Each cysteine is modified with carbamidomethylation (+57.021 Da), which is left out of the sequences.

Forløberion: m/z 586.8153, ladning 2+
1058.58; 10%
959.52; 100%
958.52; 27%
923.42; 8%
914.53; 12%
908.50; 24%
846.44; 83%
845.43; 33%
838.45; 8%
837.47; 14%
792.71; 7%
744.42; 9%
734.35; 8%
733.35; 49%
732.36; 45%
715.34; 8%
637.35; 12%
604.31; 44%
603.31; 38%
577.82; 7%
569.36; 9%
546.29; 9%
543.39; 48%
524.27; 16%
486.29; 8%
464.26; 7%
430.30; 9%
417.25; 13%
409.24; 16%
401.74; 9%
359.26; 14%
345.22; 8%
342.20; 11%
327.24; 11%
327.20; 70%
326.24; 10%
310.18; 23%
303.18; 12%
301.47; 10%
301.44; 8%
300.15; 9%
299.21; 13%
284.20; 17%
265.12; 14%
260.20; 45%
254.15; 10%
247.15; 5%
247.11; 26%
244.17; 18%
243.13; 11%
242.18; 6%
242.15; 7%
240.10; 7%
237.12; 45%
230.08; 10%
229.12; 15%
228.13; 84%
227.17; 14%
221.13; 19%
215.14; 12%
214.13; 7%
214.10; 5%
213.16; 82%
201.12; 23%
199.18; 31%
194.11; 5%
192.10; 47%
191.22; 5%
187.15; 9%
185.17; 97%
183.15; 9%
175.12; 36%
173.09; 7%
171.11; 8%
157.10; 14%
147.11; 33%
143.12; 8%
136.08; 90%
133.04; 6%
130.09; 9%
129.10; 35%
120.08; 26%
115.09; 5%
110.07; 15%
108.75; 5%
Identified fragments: 147.11 (y1 +K), 310.18 (y2 +Y), 409.24 (y3 +V), 524.27 (y4 +D), 637.35 (y5 +L), 837.47 (y7 +SL), 908.50 (y8 +A), 265.12 (b2 +YT), 129.10 (y1-H2O), 130.09 (y1-NH3), 247.11 (b2-H2O), 845.43 (b8-H2O), 237.12 (a2), 577.82 (prec-H2O²⁺), 136.08 (Y immonium)
Candidate peptides:
1) YTASLLDVYK, 99%
Modifications: none
Chemical formula: C55H85N11O17
Calculated monoisotopic mass: 1171.6125 Da
Residues whose order the peaks leave open: Y1-T2, S4-L5
Looks chimeric with: LVILEGELER/2 at m/z 585.84, with 175.12 (y1), 213.16 (b2), 326.24 (b3), 417.25 (y3), 603.31 (y5), 732.36 (y6), 958.52 (y8)

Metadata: Organism: Sus scrofa domesticus. Digestion was done with trypsin. Instrument: Q Exactive HF, HCD.